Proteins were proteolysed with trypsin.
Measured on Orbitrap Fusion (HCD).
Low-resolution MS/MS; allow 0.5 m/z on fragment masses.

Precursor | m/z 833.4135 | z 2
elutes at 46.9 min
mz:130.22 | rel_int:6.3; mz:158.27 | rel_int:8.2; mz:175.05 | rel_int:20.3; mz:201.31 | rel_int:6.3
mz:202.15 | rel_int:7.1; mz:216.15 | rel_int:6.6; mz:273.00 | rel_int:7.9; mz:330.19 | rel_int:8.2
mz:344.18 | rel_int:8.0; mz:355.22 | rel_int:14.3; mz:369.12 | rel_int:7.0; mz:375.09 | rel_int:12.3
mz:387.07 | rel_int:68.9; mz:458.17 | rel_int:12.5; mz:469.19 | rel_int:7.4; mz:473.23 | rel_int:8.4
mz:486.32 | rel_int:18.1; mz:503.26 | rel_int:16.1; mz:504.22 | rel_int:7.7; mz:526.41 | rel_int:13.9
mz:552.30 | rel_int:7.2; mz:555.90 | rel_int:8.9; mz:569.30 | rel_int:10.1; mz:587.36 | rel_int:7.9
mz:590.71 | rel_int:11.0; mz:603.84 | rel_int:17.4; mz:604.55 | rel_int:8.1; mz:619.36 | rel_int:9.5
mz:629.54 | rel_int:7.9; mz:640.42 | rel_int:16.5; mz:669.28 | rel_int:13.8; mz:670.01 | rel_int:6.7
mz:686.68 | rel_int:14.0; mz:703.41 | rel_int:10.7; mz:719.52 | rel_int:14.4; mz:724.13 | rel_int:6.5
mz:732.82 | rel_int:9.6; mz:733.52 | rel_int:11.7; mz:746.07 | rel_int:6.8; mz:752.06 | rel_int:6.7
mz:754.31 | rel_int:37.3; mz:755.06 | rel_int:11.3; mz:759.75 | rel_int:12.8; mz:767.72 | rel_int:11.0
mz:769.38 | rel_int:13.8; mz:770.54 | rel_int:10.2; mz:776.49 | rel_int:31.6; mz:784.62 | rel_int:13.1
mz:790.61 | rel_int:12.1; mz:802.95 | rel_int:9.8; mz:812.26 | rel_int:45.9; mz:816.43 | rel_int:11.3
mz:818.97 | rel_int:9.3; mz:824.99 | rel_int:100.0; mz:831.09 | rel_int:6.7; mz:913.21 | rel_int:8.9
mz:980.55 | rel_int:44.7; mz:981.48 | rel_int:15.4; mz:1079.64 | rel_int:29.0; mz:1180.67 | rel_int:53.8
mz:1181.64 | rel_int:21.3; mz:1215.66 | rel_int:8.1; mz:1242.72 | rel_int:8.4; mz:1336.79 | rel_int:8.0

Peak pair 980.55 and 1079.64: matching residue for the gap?
The gap comes to 99.09. The residue that fits is valine (V), residue mass 99.07.

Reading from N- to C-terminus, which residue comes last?
The residue is arginine (R).

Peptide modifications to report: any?
Yes. What should be reported: carbamylation on the N-terminus.

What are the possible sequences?
(+43.01)-ASQGVTVFNTDKAER
Probability: 85%

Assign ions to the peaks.
175.05 -> y1, 375.09 -> y3, 503.26 -> y4, 719.52 -> y6, 980.55 -> y8, 1079.64 -> y9, 1180.67 -> y10, 640.42 -> y11²⁺, 1336.79 -> y12, 776.49 -> y14²⁺, 202.15 -> b2, 330.19 -> b3, 387.07 -> b4, 486.32 -> b5, 587.36 -> b6, 724.13 -> y13-H2O²⁺, 369.12 -> b4-H2O, 469.19 -> b5-NH3, 569.30 -> b6-H2O, 458.17 -> a5, 669.28 -> b7-NH3 or y12²⁺, 816.43 -> b8-NH3 or y7-NH3, 981.48 -> y8 isotope, 1181.64 -> y10 isotope

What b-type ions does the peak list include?
b2, b3, b4, b5 and b6.

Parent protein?
DNA gyrase subunit A (gyrA, A0A1P8QMZ6), residues 877 to 891.